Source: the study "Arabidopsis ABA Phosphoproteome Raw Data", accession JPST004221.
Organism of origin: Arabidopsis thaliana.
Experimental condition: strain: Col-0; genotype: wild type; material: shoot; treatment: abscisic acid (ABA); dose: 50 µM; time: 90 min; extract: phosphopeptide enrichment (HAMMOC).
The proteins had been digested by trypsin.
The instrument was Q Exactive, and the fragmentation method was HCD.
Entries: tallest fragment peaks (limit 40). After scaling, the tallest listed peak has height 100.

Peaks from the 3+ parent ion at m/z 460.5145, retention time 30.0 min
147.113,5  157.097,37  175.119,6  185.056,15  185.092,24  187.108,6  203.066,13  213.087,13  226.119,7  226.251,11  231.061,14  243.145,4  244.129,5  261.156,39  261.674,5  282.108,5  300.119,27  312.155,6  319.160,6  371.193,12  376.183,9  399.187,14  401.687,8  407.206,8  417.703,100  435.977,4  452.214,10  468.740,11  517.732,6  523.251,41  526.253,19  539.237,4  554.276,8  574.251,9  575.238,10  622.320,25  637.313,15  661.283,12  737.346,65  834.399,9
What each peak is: 175.119: y1 +R | 407.206: y3 +TM | 554.276: y4 +F | 517.732: y8(2+) | 575.238: y9(2+) +D | 231.061: b2 +DD | 637.313: y5-98 | 319.160: y5-98(2+) | 468.740: y8-98(2+) | 526.253: y9-98(2+) | 203.066: a2
Call: DDDGNKT(ph)FTMR
Confidence: firm, 99%
Modified residues: phosphorylation on T7; Formula: C52H83N16O24PS; Calculated monoisotopic mass: 1378.5224 Da; Bond coverage: 5 of 10; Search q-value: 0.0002
Probable second peptide in the scan: SPDVFDNK (2+, m/z 461.22): 147.113: y1 | 185.092: b2 | 261.156: y2 | 300.119: b3 | 376.183: y3 | 399.187: b4 | 523.251: y4 | 622.320: y5 | 661.283: b6 | 737.346: y6 | 834.399: y7